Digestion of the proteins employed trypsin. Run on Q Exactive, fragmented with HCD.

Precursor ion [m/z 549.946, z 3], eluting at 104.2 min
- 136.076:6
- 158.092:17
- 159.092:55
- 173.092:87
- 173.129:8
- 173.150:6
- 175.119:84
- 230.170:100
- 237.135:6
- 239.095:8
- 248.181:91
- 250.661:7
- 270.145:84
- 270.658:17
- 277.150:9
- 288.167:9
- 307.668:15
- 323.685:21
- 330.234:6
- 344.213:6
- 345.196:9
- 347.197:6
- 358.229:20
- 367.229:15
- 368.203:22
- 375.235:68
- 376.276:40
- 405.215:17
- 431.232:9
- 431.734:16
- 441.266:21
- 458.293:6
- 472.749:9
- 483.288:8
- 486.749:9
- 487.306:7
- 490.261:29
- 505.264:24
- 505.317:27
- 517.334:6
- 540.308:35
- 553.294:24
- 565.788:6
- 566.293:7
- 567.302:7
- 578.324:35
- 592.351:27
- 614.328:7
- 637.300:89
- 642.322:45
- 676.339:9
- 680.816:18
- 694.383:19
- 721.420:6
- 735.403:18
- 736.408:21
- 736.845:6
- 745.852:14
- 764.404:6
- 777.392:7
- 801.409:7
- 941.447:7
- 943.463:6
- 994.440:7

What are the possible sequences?
(tmt)-NRGPGC(cam)TWDSLR (99%)

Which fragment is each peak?
y1-NH3 at 158.092; immonium W at 159.092; y1 at 175.119; cleaved tag at 230.170; b2²⁺ at 250.661; b3-NH3²⁺ at 270.658; b1 at 344.213; internal RGPG at 368.203; y3 at 375.235; b2-NH3 at 483.288; b7²⁺ at 486.749; y4 at 490.261; b3-NH3 at 540.308; b9²⁺ at 637.300; y5 at 676.339; b10²⁺ at 680.816; b5-NH3 at 694.383; y6 at 777.392; y8 at 994.440

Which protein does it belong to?
RISC-loading complex subunit TARBP2 (TARBP2, Q15633), residues 258 to 269.

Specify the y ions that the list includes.
y1, y3, y4, y5, y6 and y8.

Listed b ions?
b1, b2, b7, b9 and b10.